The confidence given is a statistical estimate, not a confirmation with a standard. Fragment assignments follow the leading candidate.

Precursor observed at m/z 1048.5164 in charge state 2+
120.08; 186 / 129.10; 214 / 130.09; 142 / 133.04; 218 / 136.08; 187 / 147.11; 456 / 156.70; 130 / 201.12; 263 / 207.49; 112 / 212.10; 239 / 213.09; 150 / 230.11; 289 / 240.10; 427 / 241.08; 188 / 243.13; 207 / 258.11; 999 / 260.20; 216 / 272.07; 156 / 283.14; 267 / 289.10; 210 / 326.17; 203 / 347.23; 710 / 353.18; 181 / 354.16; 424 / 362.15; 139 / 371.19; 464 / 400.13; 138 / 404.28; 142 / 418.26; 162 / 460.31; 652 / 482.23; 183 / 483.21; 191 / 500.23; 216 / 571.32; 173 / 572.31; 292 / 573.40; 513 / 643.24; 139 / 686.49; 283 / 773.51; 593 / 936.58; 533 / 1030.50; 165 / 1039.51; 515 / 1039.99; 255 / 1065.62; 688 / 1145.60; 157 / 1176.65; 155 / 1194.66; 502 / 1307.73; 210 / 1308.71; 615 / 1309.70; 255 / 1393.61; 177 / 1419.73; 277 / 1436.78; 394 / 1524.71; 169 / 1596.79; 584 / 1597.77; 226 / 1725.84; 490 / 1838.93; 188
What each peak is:
y1-H2O	129.10
y1-NH3	130.09
immonium C(cam)	133.04
immonium Y	136.08
y1	147.11
SL internal	201.12
a2	230.11
b2-H2O	240.10
b2-NH3	241.08
EI internal	243.13
b2	258.11
y2	260.20
C[Carbamidomethyl]Q internal	289.10
y3	347.23
b3-H2O	353.18
b3-NH3	354.16
b3	371.19
y4	460.31
b4-H2O	482.23
b4-NH3	483.21
b4	500.23
y5	573.40
b5-NH3	643.24
y6	686.49
y7	773.51
y8	936.58
parent-H2O++	1039.51
parent-NH3++	1039.99
y9	1065.62
y10-H2O	1176.65
y10	1194.66
y11	1308.71
y12-NH3	1419.73
y12	1436.78
y13	1596.79
y14	1725.84
y15	1838.93
Ranking:
- QEIEC[Carbamidomethyl]QNQ[Deamidated]EYSLLLSIK (0.80)
- QEIEC[Carbamidomethyl]QN[Deamidated]QEYSLLLSIK (0.15)
Protein match: Keratin, type I cytoskeletal 9 (KRT9, P35527) | Location: 428-444 | Species: Homo sapiens | Measured neutral mass: 2095.018 Da

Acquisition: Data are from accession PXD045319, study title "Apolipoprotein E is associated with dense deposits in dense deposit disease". Organism(s): Homo sapiens. Recorded for this sample: material: laser-microdissected glomeruli (FFPE kidney biopsy). Digestion was done with trypsin.